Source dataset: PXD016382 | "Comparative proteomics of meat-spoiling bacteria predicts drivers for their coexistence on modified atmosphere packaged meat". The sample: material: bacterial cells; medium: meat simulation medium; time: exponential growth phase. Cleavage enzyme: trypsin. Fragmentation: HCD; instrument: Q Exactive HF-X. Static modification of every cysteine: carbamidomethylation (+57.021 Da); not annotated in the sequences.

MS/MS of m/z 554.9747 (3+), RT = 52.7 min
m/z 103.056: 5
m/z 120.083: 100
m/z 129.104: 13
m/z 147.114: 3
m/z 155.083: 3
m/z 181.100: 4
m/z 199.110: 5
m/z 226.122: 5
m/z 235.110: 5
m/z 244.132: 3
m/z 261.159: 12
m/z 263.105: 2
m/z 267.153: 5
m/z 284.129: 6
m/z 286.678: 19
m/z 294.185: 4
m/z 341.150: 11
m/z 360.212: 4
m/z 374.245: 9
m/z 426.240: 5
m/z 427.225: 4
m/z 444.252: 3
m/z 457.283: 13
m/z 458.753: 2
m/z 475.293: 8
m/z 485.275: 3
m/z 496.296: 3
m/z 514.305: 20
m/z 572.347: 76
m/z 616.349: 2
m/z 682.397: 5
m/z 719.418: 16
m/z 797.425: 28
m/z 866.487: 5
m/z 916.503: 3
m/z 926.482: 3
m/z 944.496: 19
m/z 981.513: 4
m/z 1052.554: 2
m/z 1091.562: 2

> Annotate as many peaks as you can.
120.083  imm. F
572.347  y(5)
797.425  b(9)
514.305  b(6)
944.496  b(10)
286.678  y(5)^2
719.418  y(6)
129.104  y(1)-H2O
457.283  b(5)
261.159  y(2)
341.150  int(GPAD)
374.245  y(3)
475.293  y(4)
284.129  int(PAD)
426.240  int(PTLN)
199.110  int(PT)
235.110  int(DF-CO)
866.487  y(7)
682.397  b(8)
226.122  int(GPA)
360.212  y(6)^2
981.513  y(8)
181.100  int(PT-H2O)
147.114  y(1)
496.296  b(6)-H2O
926.482  b(10)-H2O
916.503  a(10)
244.132  y(2)-NH3
155.083  int(GP)
263.105  int(DF)
1052.554  y(9)
1091.562  b(11)

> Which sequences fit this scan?
KTAGVGPADFFPTLNK
ID confidence: 99%